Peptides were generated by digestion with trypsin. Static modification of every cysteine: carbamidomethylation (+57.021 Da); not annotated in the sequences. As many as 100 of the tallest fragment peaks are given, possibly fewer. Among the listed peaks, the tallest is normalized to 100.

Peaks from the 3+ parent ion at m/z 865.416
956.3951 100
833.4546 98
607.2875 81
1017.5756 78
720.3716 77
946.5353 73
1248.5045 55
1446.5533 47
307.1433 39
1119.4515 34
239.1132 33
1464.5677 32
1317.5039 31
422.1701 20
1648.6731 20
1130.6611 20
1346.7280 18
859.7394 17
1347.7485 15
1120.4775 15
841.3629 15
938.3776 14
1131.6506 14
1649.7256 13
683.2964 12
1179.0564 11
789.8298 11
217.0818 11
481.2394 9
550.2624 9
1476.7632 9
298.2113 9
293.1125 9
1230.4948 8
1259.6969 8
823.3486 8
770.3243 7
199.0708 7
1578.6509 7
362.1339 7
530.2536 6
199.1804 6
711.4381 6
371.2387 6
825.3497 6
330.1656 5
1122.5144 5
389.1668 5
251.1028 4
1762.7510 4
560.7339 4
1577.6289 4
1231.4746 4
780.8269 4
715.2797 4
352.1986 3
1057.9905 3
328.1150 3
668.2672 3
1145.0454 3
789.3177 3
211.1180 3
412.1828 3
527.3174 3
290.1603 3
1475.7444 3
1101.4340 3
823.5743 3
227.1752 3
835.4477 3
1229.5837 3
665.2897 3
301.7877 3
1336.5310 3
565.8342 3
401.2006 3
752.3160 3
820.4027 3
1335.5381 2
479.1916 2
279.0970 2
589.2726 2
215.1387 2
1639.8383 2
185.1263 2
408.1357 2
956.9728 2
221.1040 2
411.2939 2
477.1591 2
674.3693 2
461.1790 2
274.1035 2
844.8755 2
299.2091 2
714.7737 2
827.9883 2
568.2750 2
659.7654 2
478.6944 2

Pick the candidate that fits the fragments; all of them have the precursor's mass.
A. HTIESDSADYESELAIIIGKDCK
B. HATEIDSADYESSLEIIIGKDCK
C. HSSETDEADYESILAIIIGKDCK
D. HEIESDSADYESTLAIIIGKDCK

A, which is HTIESDSADYESELAIIIGKDCK.

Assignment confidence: secure, 99%
Matched peaks: y2 +CK 307.1433, y3 +D 422.1701, y4 +K 550.2624, y5 +G 607.2875, y6 +I 720.3716, y7 +I 833.4546, y8 +I 946.5353, y9 +A 1017.5756, y10 +L 1130.6611, y10++ 565.8342, y11 +E 1259.6969, y12 +S 1346.7280, b2 +HT 239.1132, b3 +I 352.1986, b4 +E 481.2394, b5 +S 568.2750, b6 +D 683.2964, b7 +S 770.3243, b8 +A 841.3629, b9 +D 956.3951, b9++ 478.6944, b10 +Y 1119.4515, b11 +E 1248.5045, b12 +S 1335.5381, b12++ 668.2672, b13 +E 1464.5677, b14 +L 1577.6289, b15 +A 1648.6731, y5-H2O 589.2726, b2-H2O 221.1040, b6-H2O 665.2897, b7-H2O 752.3160, b8-H2O 823.3486, b8-H2O++ 412.1828, b9-H2O 938.3776, b10-H2O 1101.4340, b11-H2O 1230.4948, b12-H2O 1317.5039, b13-H2O 1446.5533, a2 211.1180, precursor-NH3+++ 859.7394, int LA 185.1263, int ES-H2O 199.0708, int II-CO 199.1804, int TI 215.1387, int ES 217.0818, int II 227.1752, int DY-CO 251.1028, int DSA 274.1035, int DY 279.0970, int YE 293.1125, int LAI 298.2113, int IGK 299.2091, int IES 330.1656, int SELA 401.2006, int DYE 408.1357, int LAII 411.2939, int GKDC 461.1790, b12 13C 1336.5310